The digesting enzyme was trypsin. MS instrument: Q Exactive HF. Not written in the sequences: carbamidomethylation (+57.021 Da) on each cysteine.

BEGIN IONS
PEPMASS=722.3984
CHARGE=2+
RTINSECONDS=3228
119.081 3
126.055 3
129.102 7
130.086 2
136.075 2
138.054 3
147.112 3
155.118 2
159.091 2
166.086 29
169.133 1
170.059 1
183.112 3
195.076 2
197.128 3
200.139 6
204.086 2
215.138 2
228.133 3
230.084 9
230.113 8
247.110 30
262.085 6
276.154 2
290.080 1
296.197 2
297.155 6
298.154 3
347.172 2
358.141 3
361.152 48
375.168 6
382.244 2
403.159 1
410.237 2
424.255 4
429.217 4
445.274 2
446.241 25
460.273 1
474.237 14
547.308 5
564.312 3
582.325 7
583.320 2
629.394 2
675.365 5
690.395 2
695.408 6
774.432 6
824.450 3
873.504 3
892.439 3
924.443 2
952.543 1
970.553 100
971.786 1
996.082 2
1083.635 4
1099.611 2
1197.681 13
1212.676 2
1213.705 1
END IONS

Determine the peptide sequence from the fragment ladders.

From precursor m/z 722.3984 and charge 2+, the neutral mass comes to 1442.782 Da.

The y ions, taken from the C-terminus, build up from water plus a proton (19.018):
y1 147.112: +128.094 = K
y2 276.154: +129.042 = E
y4 460.273: +184.119 = a gap consistent with A + L/I
y5 547.308: +87.035 = S
y6 675.365: +128.057 = Q
y7 774.432: +99.067 = V
y8 873.504: +99.072 = V
y9 970.553: +97.049 = P
y10 1083.635: +113.082 = L/I
y11 1197.681: +114.046 = N
MH+ - last y ion: 246.11 = a gap consistent with M(+15.99) + V

b series, read from the N-terminus, starting from a proton (1.007):
b2 247.110: +246.103 = a gap consistent with M(+15.99) + V
b3 361.152: +114.042 = N
b4 474.237: +113.085 = L/I

These steps get as far as <gap 246.103>NLPVVQS<gap 184.119>EK, leaving the gaps open. Mass does not tell L from I, so L stands for either.

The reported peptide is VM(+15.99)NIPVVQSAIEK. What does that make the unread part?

246.103 Da is VM(+15.99), whose residues add up to 246.104.
184.119 Da is AI, whose residues add up to 184.121.
Its calculated mass is 1442.780 Da, and the precursor gives 1442.782.

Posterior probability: 0.99
Identified fragments: 129.102 (y1-H2O), 130.086 (y1-NH3), 147.112 (y1), 169.133 (PV-CO internal), 183.112 (b2-CH4SO), 197.128 (PV internal), 200.139 (NI-CO internal), 228.133 (NI internal), 247.110 (b2), 262.085 (M(+15.99)N internal), 276.154 (y2), 296.197 (PVV internal), 297.155 (b3-CH4SO), 361.152 (b3), 375.168 (M(+15.99)NI internal), 410.237 (b4-CH4SO), 424.255 (NIPV internal), 446.241 (a4), 460.273 (y4), 474.237 (b4), 547.308 (y5), 582.325 (PVVQSA internal), 675.365 (y6), 690.395 (prec-CH4SO^2+), 774.432 (y7), 873.504 (y8), 952.543 (y9-H2O), 970.553 (y9), 1083.635 (y10), 1197.681 (y11)